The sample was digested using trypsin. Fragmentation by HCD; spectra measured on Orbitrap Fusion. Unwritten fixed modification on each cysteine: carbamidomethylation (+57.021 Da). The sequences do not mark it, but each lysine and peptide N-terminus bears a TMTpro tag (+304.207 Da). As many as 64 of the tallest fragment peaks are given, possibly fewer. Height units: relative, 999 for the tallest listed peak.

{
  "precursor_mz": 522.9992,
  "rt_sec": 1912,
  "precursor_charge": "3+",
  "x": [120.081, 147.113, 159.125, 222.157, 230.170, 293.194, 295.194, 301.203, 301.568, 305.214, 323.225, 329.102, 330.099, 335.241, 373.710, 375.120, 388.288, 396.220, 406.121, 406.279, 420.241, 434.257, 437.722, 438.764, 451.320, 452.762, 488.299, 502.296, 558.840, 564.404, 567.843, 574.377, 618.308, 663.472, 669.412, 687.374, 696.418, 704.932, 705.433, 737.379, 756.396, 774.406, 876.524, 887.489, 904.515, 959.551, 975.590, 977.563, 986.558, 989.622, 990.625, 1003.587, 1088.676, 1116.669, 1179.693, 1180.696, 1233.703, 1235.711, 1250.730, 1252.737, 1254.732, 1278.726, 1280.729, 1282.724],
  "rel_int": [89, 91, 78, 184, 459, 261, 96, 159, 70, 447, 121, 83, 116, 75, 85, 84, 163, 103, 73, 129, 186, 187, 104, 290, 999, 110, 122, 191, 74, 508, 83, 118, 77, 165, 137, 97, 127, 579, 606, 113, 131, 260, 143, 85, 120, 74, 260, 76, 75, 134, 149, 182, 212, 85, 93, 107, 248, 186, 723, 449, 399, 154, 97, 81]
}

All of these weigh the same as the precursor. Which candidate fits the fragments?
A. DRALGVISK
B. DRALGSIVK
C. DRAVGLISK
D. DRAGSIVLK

D fits best. Per candidate, the matched b and y ions number 5 for A, 8 for B, 5 for C and 12 for D.

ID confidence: almost certain, 98%
Annotation: y(1) at 451.320, y(2) at 564.404, cleaved tag at 305.214, a(7) at 975.590, b(5)-NH3 at 774.406, a(8) at 1088.676, b(7)++ at 502.296, b(1) at 420.241, b(7) at 1003.587, y(3) at 663.472, a(6) at 876.524, b(6) at 904.515, y(8)++ at 574.377, b(6)++ at 452.762, b(5)++ at 396.220, b(4)-NH3 at 687.374, b(8) at 1116.669, b(6)-NH3 at 887.489, b(7)-NH3 at 986.558, b(8)++ at 558.840